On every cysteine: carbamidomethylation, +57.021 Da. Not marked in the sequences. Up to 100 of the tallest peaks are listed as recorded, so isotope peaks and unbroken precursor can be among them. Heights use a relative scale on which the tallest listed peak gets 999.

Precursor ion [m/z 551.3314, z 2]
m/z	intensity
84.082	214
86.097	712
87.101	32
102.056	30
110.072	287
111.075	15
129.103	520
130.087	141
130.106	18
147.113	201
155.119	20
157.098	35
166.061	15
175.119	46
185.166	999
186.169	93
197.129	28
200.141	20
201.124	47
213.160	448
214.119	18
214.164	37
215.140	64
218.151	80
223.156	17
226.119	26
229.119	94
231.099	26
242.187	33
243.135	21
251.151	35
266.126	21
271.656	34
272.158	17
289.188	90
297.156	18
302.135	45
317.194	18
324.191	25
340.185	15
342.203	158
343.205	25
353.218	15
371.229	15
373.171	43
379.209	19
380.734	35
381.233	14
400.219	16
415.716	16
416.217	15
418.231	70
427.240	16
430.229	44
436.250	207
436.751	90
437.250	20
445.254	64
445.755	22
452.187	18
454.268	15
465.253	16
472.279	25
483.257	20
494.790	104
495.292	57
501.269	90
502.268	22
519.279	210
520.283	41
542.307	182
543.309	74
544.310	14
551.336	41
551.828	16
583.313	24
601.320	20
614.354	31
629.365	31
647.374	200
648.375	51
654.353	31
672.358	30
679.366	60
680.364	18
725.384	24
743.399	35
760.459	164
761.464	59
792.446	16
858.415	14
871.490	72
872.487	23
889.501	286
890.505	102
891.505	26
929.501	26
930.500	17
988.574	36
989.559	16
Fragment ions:
84.082,immonium K-NH3
86.097,immonium L/I
87.101,immonium L/I iso1
102.056,immonium E
129.103,y1-H2O
130.087,y1-NH3
130.106,y1-H2O iso1
147.113,y1
185.166,a2
186.169,a2 iso1
200.141,y2-H2O
201.124,y2-NH3
213.160,b2
214.164,b2 iso1
215.140,internal-EI-CO
218.151,y2
229.119,internal-VE
231.099,internal-TE
242.187,internal-IK
243.135,internal-EI
289.188,y3
302.135,internal-TEA
324.191,y6²⁺
342.203,b3
343.205,b3 iso1
353.218,internal-EIK-H2O
371.229,internal-EIK
373.171,internal-TEAA
380.734,y7²⁺
381.233,y7²⁺ iso1
400.219,y4-H2O
418.231,y4
430.229,internal-KTEA
436.250,y8-H2O²⁺
436.751,y8-H2O²⁺ iso1
437.250,y8-H2O²⁺ iso2
445.254,y8²⁺
445.755,y8²⁺ iso1
472.279,internal-EIKT
494.790,y9²⁺
495.292,y9²⁺ iso1
501.269,y5-H2O
502.268,y5-H2O iso1
519.279,y5
520.283,y5 iso1
629.365,y6-H2O
647.374,y6
648.375,y6 iso1
760.459,y7
761.464,y7 iso1
871.490,y8-H2O
872.487,y8-H2O iso1
889.501,y8
890.505,y8 iso1
891.505,y8 iso2
988.574,y9
First choice: LVEIKTEAAK (confidence 99%)
Mods: none
Monoisotopic mass: 1100.6441 Da
Error: +3.7 ppm
Bonds covered: 9 of 9
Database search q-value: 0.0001
Source protein: Hydroxylamine oxidoreductase (hao, Q1PX48)
Residues: 463-472
Taxon: Kuenenia stuttgartiensis
Precursor neutral mass: 1100.648 Da
Residues whose order the peaks leave open: none

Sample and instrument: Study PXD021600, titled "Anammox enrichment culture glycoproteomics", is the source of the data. Species listed for the study: Candidatus Kuenenia stuttgartensis and Candidatus Brocadia sapporoensis. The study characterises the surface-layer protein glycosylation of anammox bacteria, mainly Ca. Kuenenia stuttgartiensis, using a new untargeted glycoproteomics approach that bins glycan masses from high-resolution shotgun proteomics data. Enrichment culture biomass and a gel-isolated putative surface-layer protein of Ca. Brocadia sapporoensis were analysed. Sample details: material: enrichment culture biomass. The protease here was trypsin. The instrument was Q Exactive, and the fragmentation method was HCD.